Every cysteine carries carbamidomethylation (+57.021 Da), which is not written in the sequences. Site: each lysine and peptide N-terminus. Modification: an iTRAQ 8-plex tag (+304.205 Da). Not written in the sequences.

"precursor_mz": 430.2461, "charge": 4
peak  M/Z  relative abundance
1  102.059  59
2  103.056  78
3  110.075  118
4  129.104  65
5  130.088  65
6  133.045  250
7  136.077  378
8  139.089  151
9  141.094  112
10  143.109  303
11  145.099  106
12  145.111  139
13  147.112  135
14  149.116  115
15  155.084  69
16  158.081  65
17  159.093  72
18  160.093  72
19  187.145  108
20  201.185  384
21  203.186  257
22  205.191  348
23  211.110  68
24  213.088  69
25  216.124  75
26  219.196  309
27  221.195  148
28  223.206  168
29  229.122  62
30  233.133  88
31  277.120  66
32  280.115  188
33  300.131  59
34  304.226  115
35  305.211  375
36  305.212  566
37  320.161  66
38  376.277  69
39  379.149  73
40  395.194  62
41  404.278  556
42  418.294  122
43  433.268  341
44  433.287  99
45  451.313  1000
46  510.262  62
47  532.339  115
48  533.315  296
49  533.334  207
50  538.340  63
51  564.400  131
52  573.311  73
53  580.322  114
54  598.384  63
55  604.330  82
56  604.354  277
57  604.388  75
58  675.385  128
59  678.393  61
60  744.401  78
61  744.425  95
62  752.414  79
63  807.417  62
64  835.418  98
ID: VEAACFATIK [99%]
Elemental formula: C63[13C]14H128N18[15N]2O21S | Calculated monoisotopic mass: 1716.9694 Da | Error: -8.2 ppm | Bonds covered: 7 of 9 | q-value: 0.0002 | Source protein: Isocitrate dehydrogenase [NAD] subunit, mitochondrial (IDH3A, A0ABI7Z6N7) | Organism: Felis catus | Measured neutral mass: 1716.955 Da
Identified fragments:
451.31 → y1
564.40 → y2
404.28 → b1
533.32 → b2
604.35 → b3
675.39 → b4
835.42 → b5
433.27 → y5-H2O^2+
376.28 → a1
305.21 → intact tag

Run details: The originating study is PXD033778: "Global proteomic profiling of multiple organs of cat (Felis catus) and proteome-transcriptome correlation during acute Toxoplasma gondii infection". The origin of the sample is Felis catus. The sample: time: 7 days post-infection. Protease: trypsin. The experiment used TripleTOF 5600 as its mass spectrometer.